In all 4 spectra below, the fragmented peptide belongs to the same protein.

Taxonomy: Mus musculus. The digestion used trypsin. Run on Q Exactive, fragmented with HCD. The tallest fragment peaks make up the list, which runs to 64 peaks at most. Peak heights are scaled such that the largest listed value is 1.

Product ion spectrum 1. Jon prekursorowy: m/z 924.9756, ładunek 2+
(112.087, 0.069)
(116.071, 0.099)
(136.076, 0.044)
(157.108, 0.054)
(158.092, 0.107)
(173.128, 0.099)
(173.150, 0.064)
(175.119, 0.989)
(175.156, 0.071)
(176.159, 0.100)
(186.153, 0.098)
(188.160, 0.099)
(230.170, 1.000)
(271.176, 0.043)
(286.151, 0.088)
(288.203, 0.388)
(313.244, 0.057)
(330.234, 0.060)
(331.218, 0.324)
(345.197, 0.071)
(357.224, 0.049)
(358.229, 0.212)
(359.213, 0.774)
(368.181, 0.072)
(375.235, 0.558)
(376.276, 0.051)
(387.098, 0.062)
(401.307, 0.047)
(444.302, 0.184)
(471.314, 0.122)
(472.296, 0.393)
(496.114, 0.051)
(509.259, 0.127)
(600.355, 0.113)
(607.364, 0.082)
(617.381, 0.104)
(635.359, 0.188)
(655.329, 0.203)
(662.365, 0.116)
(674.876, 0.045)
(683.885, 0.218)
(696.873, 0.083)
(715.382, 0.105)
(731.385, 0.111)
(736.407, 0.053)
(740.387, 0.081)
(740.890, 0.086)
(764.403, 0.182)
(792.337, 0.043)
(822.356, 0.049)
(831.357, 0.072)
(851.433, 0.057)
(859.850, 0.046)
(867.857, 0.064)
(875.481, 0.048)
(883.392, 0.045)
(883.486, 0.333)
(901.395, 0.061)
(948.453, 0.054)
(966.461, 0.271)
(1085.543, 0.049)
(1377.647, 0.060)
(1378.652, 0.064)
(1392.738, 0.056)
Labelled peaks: y1 +R 175.119 | y2 +I 288.203 | y3 +S 375.235 | y5 +K[TMT6plex]C[Trioxidation] 883.486 | y7 +SD 1085.543 | y9 +YE 1377.647 | b1 +[TMT6plex]-E 359.213 | b2 +I 472.296 | b3 +Y 635.359 | b4 +E 764.403 | b5 +S 851.433 | b6 +D 966.461 | b7++ +K[TMT6plex] 662.365 | y1-H2O 157.108 | y1-NH3 158.092 | y2-NH3 271.176 | y3-H2O 357.224 | b6-H2O 948.453 | a1 331.218 | a2 444.302 | a3 607.364 | a4 736.407 | int. K[TMT6plex]C[Trioxidation] 509.259 | imm(R-NH3) 112.087 | imm(Y) 136.076 | tag ion 230.170 | y9 M+1 1378.652
First choice: [TMT6plex]-EIYESDK[TMT6plex]C[Trioxidation]SIR
Confidence: fairly confident

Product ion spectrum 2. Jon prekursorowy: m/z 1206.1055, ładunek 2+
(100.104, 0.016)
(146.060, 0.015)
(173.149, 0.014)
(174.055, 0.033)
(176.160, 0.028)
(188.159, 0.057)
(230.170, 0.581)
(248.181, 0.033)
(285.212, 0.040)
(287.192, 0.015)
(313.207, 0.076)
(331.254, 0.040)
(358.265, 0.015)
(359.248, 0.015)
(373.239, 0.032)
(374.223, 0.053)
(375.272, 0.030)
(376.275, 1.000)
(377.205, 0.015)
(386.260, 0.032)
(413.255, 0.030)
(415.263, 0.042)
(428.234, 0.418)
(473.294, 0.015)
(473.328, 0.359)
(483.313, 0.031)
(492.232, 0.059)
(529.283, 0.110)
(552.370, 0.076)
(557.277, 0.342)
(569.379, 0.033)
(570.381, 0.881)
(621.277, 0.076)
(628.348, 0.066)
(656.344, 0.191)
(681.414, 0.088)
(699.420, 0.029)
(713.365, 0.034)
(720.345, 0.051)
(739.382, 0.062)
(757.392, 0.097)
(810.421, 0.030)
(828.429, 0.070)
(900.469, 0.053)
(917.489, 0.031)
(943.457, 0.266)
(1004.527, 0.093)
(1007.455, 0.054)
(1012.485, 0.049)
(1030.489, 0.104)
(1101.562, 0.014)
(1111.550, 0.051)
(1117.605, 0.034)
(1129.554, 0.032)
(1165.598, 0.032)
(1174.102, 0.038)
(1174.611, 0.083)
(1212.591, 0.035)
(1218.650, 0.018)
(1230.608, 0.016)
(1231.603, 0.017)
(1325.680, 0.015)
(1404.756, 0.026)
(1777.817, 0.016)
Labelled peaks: y1 +K[TMT6plex] 376.275 | y2 +P 473.328 | y3 +P 570.381 | y4 +E 699.420 | y5 +W[Dioxidation] 917.489 | y6 +S 1004.527 | y7 +L 1117.605 | y8 +T 1218.650 | y10 +SV 1404.756 | b1 +[TMT6plex]-M[Oxidation] 377.205 | b2 +D 492.232 | b3 +E 621.277 | b4 +V 720.345 | b7 +TAD 1007.455 | y1-H2O 358.265 | y1-NH3 359.248 | y3-H2O 552.370 | y4-H2O 681.414 | y5-NH3 900.469 | b2-CH4SO 428.234 | b3-CH4SO 557.277 | b4-CH4SO 656.344 | b5-CH4SO 757.392 | b6-CH4SO 828.429 | b7-CH4SO 943.457 | b8-CH4SO 1030.489 | b9-CH4SO 1129.554 | b10-CH4SO 1230.608 | precursor-CH4SO++ 1174.102 | tag ion 230.170 | precursor-CH4SO++ M+1 1174.611 | b10-CH4SO M+1 1231.603
First choice: [TMT6plex]-M[Oxidation]DEVTADSVTLSW[Dioxidation]EPPK[TMT6plex]
Confidence: fairly confident

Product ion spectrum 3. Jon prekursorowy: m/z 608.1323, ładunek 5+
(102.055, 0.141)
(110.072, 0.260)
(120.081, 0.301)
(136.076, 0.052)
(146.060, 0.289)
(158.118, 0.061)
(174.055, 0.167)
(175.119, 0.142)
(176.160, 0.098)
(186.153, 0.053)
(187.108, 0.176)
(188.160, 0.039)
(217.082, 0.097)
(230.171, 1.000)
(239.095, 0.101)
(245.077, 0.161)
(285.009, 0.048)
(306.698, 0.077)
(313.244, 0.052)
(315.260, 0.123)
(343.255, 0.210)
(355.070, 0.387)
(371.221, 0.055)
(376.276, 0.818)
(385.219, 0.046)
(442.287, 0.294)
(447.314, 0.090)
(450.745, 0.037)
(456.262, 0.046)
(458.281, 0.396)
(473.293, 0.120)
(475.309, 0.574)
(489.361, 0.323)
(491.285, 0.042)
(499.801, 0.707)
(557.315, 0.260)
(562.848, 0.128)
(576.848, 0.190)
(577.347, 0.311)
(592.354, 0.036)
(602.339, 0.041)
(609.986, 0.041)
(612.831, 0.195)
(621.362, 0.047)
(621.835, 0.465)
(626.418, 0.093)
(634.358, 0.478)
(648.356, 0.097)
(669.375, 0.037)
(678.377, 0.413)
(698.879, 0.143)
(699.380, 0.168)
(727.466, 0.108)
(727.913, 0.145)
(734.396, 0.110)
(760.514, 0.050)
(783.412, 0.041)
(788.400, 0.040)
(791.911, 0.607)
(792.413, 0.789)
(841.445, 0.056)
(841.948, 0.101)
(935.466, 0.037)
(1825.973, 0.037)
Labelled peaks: y1 +K[TMT6plex] 376.276 | y2 +I 489.361 | y3 +H 626.418 | y4 +T 727.466 | y5++ +R 442.287 | y6++ +D 499.801 | y7++ +D 557.315 | y8++ +E 621.835 | y9++ +L 678.377 | y10++ +V 727.913 | b1 +[TMT6plex]-I 343.255 | b2 +D 458.281 | b3 +W[Trp->Kynurenin] 648.356 | b5++ +FK[TMT6plex] 576.848 | b6++ +D 634.358 | b7++ +E 698.879 | b8++ +A 734.396 | b9++ +D 791.911 | b10++ +V 841.445 | y6-NH3++ 491.285 | y8-H2O++ 612.831 | y9-H2O++ 669.375 | a1 315.260 | int. DE-CO 217.082 | int. DE 245.077 | int. K[TMT6plex]D 473.293 | int. K[TMT6plex]DE 602.339 | imm(E) 102.055 | imm(H) 110.072 | imm(F) 120.081 | tag ion 230.171 | b7++ M+1 699.380 | b9++ M+1 792.413 | b10++ M+1 841.948
First choice: [TMT6plex]-IDW[Trp->Kynurenin]FK[TMT6plex]DEADVLEDDRTHIK[TMT6plex]
Confidence: fairly confident

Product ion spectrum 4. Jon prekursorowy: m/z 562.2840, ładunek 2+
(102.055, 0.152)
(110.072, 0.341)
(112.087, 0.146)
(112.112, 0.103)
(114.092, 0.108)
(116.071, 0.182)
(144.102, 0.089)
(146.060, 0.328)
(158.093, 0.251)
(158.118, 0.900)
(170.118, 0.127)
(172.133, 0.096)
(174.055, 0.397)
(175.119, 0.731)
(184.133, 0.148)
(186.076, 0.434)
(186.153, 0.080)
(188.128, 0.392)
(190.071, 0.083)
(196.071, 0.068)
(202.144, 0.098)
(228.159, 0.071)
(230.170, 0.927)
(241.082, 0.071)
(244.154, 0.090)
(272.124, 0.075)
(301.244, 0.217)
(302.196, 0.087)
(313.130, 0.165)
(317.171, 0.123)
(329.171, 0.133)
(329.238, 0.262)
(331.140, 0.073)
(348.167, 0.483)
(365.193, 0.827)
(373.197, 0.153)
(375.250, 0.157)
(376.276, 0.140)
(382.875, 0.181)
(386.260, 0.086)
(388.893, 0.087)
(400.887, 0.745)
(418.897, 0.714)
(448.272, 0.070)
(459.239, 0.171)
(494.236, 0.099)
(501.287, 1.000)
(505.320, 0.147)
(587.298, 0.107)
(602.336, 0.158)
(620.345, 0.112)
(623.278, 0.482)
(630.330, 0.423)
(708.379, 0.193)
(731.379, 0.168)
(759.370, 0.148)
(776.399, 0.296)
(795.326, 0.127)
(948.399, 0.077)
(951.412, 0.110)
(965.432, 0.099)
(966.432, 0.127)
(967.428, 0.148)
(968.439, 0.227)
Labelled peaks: y1 +R 175.119 | y2 +W[Trp->Kynurenin] 365.193 | y3 +E 494.236 | y4 +E 623.278 | y6 +GD 795.326 | b1 +[TMT6plex]-V 329.238 | b2 +G 386.260 | b3 +D 501.287 | b4 +E 630.330 | b5 +E 759.370 | y1-NH3 158.093 | y2-NH3 348.167 | a1 301.244 | a4 602.336 | a5 731.379 | imm(E) 102.055 | imm(R-NH3) 112.087 | tag ion 230.170
First choice: [TMT6plex]-VGDEEW[Trp->Kynurenin]R
Confidence: fairly confident

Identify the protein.
Titin (Ttn, A2ASS6).